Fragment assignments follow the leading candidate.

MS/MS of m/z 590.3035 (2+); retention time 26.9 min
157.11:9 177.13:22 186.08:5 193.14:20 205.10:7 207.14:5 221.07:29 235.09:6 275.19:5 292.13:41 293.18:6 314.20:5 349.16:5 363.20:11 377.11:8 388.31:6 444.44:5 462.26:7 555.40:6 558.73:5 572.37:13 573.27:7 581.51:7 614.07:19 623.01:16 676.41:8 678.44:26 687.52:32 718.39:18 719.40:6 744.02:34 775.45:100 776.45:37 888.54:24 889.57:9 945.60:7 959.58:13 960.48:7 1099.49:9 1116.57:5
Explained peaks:
363.20 → y3
775.45 → y8
888.54 → y9
959.58 → y10
221.07 → b2
292.13 → b3
275.19 → b3-NH3
193.14 → a2
377.11 → a4
572.37 → y5-H2O or b7-H2O
718.39 → y7 or b8
581.51 → precursor-H2O 2+
776.45 → y8 isotope
889.57 → y9 isotope
960.48 → y10 isotope
Putative peptide: GYAIGGAQVSEK 0.99
Explained intensity: 56%
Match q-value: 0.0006
Residues the ladder does not order: G1-Y2, G5-V9, S10-K12

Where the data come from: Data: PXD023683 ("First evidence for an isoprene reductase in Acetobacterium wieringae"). Pooled cell aggregates bead-beaten, 30 kDa filter washed, FASP with DTT/iodoacetamide and trypsin; nanoLC C18 30 min gradient, Orbitrap Fusion Lumos positive ESI data-dependent acquisition, label-free. Digestion: trypsin. Instrument = Orbitrap Fusion Lumos; fragmentation = HCD. The fragment scans are low resolution (about ±0.5 m/z).